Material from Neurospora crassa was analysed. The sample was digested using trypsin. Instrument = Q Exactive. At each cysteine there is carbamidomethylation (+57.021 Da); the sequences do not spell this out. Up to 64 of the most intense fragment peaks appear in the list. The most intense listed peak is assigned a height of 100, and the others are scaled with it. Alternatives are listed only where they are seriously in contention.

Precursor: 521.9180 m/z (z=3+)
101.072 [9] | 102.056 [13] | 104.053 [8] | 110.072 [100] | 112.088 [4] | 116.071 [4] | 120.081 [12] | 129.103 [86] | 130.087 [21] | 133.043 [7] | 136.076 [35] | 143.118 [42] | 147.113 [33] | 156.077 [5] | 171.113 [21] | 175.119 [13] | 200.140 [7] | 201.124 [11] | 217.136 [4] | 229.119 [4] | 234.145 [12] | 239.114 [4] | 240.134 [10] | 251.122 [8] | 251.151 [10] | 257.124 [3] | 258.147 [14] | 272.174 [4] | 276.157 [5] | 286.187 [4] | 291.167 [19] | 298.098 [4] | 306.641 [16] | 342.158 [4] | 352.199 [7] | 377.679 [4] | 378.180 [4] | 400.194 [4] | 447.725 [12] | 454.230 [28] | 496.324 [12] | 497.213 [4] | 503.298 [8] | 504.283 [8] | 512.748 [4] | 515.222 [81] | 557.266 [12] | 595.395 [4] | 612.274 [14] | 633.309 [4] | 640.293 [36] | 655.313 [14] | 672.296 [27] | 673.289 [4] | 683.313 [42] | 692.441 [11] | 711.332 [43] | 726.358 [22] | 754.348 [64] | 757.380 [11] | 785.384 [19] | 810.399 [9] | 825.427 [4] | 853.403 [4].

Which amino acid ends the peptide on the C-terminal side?
Lysine, K.

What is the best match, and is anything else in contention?
RNEDPAAVAGEYGSK [0.99]

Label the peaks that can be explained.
[(147.113, "y1"), (234.145, "y2"), (291.167, "y3"), (454.230, "y4"), (640.293, "y6"), (711.332, "y7"), (810.399, "y8"), (400.194, "b3"), (515.222, "b4"), (612.274, "b5"), (306.641, "b5++"), (683.313, "b6"), (342.158, "b6++"), (754.348, "b7"), (377.679, "b7++"), (129.103, "y1-H2O"), (130.087, "y1-NH3"), (497.213, "b4-H2O"), (655.313, "a6"), (726.358, "a7"), (143.118, "int(AV-CO)"), (171.113, "int(AV)"), (240.134, "int(PAA)"), (102.056, "E immonium"), (112.088, "R-NH3 immonium"), (136.076, "Y immonium")]

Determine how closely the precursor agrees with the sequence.
-0.2 ppm, based on a calculated m/z of 521.9181.

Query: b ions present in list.
b3, b4, b5, b6 and b7.